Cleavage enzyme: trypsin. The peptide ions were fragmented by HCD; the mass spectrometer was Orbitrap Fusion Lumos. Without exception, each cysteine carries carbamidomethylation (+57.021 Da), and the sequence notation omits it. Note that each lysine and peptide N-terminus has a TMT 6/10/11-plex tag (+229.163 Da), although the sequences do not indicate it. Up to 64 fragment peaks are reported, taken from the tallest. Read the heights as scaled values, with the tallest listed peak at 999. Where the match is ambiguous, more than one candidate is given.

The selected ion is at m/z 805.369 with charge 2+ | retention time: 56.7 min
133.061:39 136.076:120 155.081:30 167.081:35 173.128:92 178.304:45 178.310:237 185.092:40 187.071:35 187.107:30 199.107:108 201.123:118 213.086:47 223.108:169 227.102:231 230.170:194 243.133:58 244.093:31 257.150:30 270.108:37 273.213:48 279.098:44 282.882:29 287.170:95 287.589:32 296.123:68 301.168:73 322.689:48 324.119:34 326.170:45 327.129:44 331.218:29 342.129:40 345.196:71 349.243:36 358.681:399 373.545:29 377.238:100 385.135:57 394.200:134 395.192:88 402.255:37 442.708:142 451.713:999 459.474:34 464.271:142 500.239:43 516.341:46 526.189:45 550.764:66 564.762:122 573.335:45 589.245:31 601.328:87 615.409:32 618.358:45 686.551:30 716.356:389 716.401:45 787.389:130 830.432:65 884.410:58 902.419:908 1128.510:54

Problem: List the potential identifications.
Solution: FSHDADPEVSYN
Match probability: 99%

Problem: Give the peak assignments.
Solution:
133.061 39 y(1)
136.076 120 imm(Y)
155.081 30 ?
167.081 35 ?
173.128 92 ?
178.304 45 ?
178.310 237 ?
185.092 40 internal-DP-CO
187.071 35 internal-DA
187.107 30 internal-VS
199.107 108 internal-PE-CO
201.123 118 ?
213.086 47 internal-DP
223.108 169 ?
227.102 231 internal-PE
230.170 194 tag ion
243.133 58 ?
244.093 31 ?
257.150 30 ?
270.108 37 ?
273.213 48 ?
279.098 44 y(2)-NH3
282.882 29 ?
287.170 95 ?
287.589 32 ?
296.123 68 y(2)
301.168 73 ?
322.689 48 ?
324.119 34 internal-DPE-H2O
326.170 45 internal-PEV
327.129 44 ?
331.218 29 ?
342.129 40 internal-DPE
345.196 71 ?
349.243 36 a(1)
358.681 399 ?
373.545 29 ?
377.238 100 b(1)
385.135 57 ?
394.200 134 ?
395.192 88 ?
402.255 37 ?
442.708 142 b(6)-H2O++
451.713 999 b(6)++
459.474 34 ?
464.271 142 b(2)
500.239 43 b(7)++
516.341 46 ?
526.189 45 ?
550.764 66 ?
564.762 122 b(8)++
573.335 45 a(3)
589.245 31 ?
601.328 87 b(3)
615.409 32 ?
618.358 45 ?
686.551 30 ?
716.356 389 b(4)
716.401 45 ?
787.389 130 b(5)
830.432 65 ?
884.410 58 b(6)-H2O
902.419 908 b(6)
1128.510 54 b(8)